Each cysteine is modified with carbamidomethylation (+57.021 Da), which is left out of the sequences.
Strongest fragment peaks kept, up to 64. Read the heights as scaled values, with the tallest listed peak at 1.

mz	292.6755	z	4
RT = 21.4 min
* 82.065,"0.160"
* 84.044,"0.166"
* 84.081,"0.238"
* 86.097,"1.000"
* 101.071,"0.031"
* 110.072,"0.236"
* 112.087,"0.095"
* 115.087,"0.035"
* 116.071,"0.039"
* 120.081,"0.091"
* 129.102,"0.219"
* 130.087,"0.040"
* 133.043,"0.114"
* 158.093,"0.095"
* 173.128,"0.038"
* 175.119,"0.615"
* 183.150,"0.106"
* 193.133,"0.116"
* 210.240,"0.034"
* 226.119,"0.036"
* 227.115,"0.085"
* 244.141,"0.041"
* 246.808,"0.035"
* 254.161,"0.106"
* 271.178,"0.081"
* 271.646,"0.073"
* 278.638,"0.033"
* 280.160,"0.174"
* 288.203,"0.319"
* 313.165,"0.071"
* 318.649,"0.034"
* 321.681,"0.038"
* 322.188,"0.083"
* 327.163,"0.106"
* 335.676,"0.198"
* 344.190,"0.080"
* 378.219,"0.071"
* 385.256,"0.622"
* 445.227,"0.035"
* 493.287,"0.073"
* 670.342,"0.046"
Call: CKRPQIPLR (confidence 99%)
Mods: only the fixed ones
Molecular formula: C50H90N18O12S
Error: +1.9 ppm
Intensity explained: 69%
Organism: Toxoplasma gondii
Neutral mass: 1166.673 Da
Explained peaks: 84.044 imm. Q-NH3, 84.081 imm. K-NH3, 86.097 imm. L/I, 101.071 imm. Q, 112.087 imm. R-NH3, 133.043 a_1, 158.093 y_1-NH3, 175.119 y_1, 193.133 y_3^2+, 226.119 int PQ, 254.161 int RP, 271.178 y_2-NH3, 271.646 b_4^2+, 288.203 y_2, 327.163 b_5-NH3^2+, 335.676 b_5^2+, 385.256 y_3, 445.227 b_3, 670.342 b_5

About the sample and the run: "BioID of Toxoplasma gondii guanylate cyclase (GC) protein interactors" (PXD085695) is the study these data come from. The sample was obtained from Toxoplasma gondii RH. Conditions of this sample: strain: RH; material: tachyzoites (purified from human foreskin fibroblasts); treatment: biotin 160 µM; time: 18 h; medium: D10 medium on human foreskin fibroblasts; extract: streptavidin pull-down of biotinylated proteins, on-bead trypsin digest. Protease used: trypsin. The mass spectrometer was Q Exactive.